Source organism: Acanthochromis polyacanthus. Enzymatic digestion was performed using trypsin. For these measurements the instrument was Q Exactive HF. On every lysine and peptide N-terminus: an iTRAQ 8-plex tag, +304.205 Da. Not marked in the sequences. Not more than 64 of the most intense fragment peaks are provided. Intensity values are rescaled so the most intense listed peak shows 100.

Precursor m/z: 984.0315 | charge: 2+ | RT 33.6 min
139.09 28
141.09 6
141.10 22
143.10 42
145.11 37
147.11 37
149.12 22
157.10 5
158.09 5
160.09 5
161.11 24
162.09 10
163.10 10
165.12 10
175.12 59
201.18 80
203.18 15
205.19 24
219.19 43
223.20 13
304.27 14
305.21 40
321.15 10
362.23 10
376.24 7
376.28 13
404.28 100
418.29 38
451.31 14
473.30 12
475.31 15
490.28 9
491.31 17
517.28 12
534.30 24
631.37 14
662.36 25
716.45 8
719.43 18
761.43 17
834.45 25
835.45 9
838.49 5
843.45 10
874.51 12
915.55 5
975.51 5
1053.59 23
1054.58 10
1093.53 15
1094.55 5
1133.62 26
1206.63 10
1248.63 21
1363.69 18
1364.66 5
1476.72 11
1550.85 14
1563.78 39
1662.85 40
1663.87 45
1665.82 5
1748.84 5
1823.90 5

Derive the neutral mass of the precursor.
The neutral mass is 1966.048 Da, from (m/z − 1.00728) × 2.

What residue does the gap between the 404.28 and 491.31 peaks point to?
The observed gap, 87.03, agrees with the residue mass of serine (S), 87.03.

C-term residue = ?
Arginine, R.

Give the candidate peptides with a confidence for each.
VSLDDMQLVGAPVYR
Reliability: 99%

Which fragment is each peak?
y1-NH3: 158.09
y1: 175.12
whole tag: 305.21
y2-NH3: 321.15
a1: 376.28
b1: 404.28
b2-H2O: 473.30
b2: 491.31
y4-NH3: 517.28
y4: 534.30
y6: 662.36
b4: 719.43
y7: 761.43
b5: 834.45
y8: 874.51
p-NH3 2+: 975.51
y10: 1133.62
b8: 1206.63
y11: 1248.63
y12: 1363.69
y14: 1563.78

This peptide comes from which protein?
Tetratricopeptide repeat protein 7B (A0A3Q1EQL9), residues 123 to 137.

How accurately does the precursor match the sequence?
The calculated m/z comes out at 984.0323, for an error of -0.8 ppm.

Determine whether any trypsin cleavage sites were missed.
Missed sites: 0.

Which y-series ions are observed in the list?
y1, y4, y6, y7, y8, y10, y11, y12 and y14.